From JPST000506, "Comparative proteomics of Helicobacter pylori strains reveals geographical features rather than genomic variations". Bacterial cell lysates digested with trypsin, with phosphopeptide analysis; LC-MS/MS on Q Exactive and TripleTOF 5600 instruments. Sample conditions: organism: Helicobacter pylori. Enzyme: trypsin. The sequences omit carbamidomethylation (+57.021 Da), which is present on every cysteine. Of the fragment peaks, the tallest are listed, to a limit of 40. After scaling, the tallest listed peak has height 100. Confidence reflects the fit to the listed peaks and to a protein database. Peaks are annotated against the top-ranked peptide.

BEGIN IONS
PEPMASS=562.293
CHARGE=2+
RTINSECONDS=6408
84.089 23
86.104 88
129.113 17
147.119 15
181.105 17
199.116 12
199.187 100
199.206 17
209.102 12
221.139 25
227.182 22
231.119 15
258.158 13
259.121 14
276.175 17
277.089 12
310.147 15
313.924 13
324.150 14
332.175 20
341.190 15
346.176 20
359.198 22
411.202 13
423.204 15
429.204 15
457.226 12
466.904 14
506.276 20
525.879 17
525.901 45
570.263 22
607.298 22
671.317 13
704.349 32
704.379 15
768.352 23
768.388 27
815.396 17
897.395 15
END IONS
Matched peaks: 570.263 (y4); 671.317 (y5); 768.352 (y6); 897.395 (y7)
Peptide candidates:
1. LLEPTFM[+15.9949]EK: 0.90
Modified residues: oxidation on M7 | Elemental formula: C51H82N10O16S | Matched intensity: 8% | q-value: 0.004 | Measured neutral mass: 1122.571 Da